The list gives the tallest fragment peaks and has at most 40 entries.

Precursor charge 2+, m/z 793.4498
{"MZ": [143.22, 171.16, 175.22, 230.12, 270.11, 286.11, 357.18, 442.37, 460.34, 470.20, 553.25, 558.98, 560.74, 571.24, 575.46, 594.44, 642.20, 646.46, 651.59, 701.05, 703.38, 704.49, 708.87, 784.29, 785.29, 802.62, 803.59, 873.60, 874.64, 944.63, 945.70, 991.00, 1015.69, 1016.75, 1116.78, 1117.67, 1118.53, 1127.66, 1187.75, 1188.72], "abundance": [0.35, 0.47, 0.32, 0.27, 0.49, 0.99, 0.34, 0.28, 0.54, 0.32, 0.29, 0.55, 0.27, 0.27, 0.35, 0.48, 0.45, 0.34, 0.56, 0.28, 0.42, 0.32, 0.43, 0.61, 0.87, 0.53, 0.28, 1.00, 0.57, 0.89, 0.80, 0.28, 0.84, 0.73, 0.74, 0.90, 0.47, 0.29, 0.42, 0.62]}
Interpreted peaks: 175.22: y1 +R, 460.34: y4 +ITA, 575.46: y5 +D, 703.38: y6 +K, 802.62: y7 +V, 873.60: y8 +A, 944.63: y9 +A, 1015.69: y10 +A, 1116.78: y11 +T, 558.98: y11++, 1187.75: y12 +A, 594.44: y12++, 171.16: b2 +GI, 286.11: b3 +D, 470.20: b5 +LA, 571.24: b6 +T, 553.25: b6-H2O, 143.22: a2, 442.37: a5 or y4-H2O, 642.20: b7 or y13-H2O++, 803.59: y7 M+1, 874.64: y8 M+1
Match: GIDLATAAAVKDITAR (confidence 99%)
Mods: none; Chemical formula: C68H120N20O23; Monoisotopic mass: 1584.8835 Da; Error: +1.0 ppm; Share of listed intensity explained: 56%; Cleavages seen: 12 of 15; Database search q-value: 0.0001; Precursor neutral mass: 1584.885 Da

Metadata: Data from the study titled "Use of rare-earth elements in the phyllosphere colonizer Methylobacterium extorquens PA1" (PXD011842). Origin (species): Methylorubrum extorquens PA1. The sample: strain: PA1; material: bacterial cells. The protein sample was treated with trypsin for digestion. Fragment spectra were generated by HCD and measured on Orbitrap Fusion. Fragment m/z values are accurate only to about 0.5.